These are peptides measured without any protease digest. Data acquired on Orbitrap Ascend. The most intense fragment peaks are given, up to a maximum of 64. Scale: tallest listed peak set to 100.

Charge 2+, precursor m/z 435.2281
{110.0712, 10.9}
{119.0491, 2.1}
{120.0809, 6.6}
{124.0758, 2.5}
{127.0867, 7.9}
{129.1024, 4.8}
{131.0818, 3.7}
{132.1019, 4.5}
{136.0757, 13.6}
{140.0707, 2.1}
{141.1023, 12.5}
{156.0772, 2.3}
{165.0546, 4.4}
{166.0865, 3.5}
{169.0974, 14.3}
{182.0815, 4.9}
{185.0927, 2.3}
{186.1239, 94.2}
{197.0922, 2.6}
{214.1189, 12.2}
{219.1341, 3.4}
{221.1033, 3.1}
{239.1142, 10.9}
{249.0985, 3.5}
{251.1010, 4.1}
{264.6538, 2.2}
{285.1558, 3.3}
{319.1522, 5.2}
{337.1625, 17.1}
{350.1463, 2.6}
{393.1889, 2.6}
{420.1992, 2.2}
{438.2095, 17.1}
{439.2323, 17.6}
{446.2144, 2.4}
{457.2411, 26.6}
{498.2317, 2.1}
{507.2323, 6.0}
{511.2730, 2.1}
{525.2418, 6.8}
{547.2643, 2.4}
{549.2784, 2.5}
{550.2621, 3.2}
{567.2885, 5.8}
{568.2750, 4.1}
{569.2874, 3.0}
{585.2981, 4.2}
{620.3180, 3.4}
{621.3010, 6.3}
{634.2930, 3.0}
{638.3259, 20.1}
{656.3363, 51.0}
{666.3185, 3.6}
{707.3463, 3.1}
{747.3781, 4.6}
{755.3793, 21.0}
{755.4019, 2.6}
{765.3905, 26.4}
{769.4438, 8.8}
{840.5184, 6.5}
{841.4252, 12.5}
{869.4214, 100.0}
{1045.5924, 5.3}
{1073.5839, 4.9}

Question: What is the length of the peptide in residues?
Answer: 8 amino acid residues.

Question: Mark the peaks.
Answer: 110.0712 immonium H; 132.1019 y1; 186.1239 a2; 197.0922 b2-17; 214.1189 b2; 219.1341 y2; 221.1033 int HT-18; 239.1142 int HT; 285.1558 b3; 337.1625 int AQH; 438.2095 int AQHT; 439.2323 y4-18; 457.2411 y4; 567.2885 y5-18; 568.2750 y5-17; 585.2981 y5; 634.2930 b6-17; 638.3259 y6-18; 656.3363 y6; 755.4019 y7

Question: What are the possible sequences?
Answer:
#1 NVAQHTSL 0.99

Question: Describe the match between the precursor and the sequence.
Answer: theoretical_mz=435.2274; error=+1.6 ppm.